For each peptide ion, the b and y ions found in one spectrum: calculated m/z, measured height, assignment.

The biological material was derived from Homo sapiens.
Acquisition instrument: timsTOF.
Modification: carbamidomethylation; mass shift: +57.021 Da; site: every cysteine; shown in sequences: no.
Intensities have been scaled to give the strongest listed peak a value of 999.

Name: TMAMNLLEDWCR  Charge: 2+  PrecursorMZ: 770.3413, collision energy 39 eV
304.133; 500 b3
521.229; 323 y3
636.256; 272 y4
765.298; 250 y5
775.384; 566 b7
878.383; 999 y6
991.467; 632 y7
1105.510; 463 y8
1307.587; 323 y10

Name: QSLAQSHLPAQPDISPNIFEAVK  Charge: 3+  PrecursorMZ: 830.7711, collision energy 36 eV
329.182; 237 b3
400.219; 491 b4
502.774; 282 y9^2+
517.275; 311 b10^2+
581.304; 438 b11^2+
593.329; 291 y5
665.356; 999 y12^2+
687.344; 389 b13^2+
706.413; 86 y6
729.385; 282 y13^2+
743.886; 242 b14^2+
752.369; 258 b7
787.402; 279 b15^2+
813.430; 393 y15^2+
820.456; 135 y7
865.453; 332 b8
869.972; 98 y16^2+
892.950; 340 b17^2+
917.509; 250 y8
982.018; 217 y18^2+
1004.541; 242 y9
1033.542; 164 b10
1117.625; 37 y10
1138.108; 381 y21^2+
1161.601; 225 b11
1232.652; 250 y11
1329.705; 229 y12

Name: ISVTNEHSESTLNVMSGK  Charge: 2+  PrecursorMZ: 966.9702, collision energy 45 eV
291.166; 999 y3
635.318; 291 y6
644.325; 603 b6
748.402; 340 y7
781.384; 173 b7
868.416; 541 b8
1642.774; 62 b15

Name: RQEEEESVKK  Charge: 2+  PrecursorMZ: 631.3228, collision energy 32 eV
414.210; 795 b3
543.252; 999 b4
672.295; 540 b5
801.337; 204 b6
888.369; 418 b7
977.479; 92 y8
987.438; 428 b8
1115.533; 550 b9

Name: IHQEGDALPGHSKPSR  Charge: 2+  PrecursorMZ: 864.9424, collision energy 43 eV
251.150; 358 b2
359.204; 939 y3
379.209; 760 b3
508.251; 790 b4
574.331; 954 y5
751.337; 850 b7
864.421; 731 b8
865.464; 999 y8
1049.585; 432 y10
1350.676; 626 y13

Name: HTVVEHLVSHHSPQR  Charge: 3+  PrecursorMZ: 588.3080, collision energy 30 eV
408.722; 999 b7^2+
487.262; 480 y4
599.315; 759 y10^2+
624.321; 230 y5
713.371; 879 y12^2+
761.380; 100 y6
762.905; 889 y13^2+
813.429; 799 y14^2+
848.412; 340 y7
1002.537; 669 b9

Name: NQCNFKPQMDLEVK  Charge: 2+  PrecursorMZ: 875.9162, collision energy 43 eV
403.139; 310 b3
488.308; 254 y4
517.182; 999 b4
664.251; 335 b5
959.487; 199 y8
1017.457; 292 b8
1087.582; 372 y9
1148.498; 149 b9

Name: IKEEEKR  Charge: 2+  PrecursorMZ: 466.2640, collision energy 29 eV
303.214; 174 y2
432.257; 545 y3
561.299; 314 y4
629.314; 198 b5
690.342; 999 y5
818.437; 319 y6

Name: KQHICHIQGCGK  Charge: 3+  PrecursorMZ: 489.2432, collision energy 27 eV
459.242; 976 b7^2+
480.213; 456 y8^2+
536.755; 684 y9^2+
549.245; 535 y5
660.308; 661 b11^2+
662.329; 503 y6
669.314; 999 y11^2+
799.388; 385 y7

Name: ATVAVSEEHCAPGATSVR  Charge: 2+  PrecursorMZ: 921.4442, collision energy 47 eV
272.160; 999 b3
274.187; 648 y2
343.198; 727 b4
361.219; 114 y3
462.267; 727 y4
533.304; 447 y5
590.326; 377 y6
658.341; 657 b7
687.378; 780 y7
758.416; 736 y8
787.383; 614 b8
918.446; 561 y9
924.442; 543 b9
1055.505; 605 y10
1084.473; 456 b10
1155.510; 500 b11

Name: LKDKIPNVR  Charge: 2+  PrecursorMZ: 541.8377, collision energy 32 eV
242.186; 188 b2
357.213; 154 b3
485.283; 999 y4
485.308; 629 b4
598.367; 373 y5
598.392; 177 b5
726.462; 446 y6
841.489; 676 y7
908.556; 141 b8
969.584; 91 y8

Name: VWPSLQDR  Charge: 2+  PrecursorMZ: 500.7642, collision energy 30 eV
286.155; 548 b2
418.204; 473 y3
531.289; 349 y4
618.321; 408 y5
715.373; 999 y6
826.409; 537 b7

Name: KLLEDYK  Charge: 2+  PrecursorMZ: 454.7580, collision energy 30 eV
310.176; 765 y2
425.203; 685 y3
554.246; 451 y4
599.340; 354 b5
667.330; 999 y5
762.403; 427 b6
780.414; 330 y6

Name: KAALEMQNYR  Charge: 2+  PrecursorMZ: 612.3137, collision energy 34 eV
338.182; 674 y2
452.225; 906 y3
580.284; 825 y4
711.324; 441 y5
840.367; 244 y6
953.451; 801 y7
1024.488; 999 y8
1095.525; 627 y9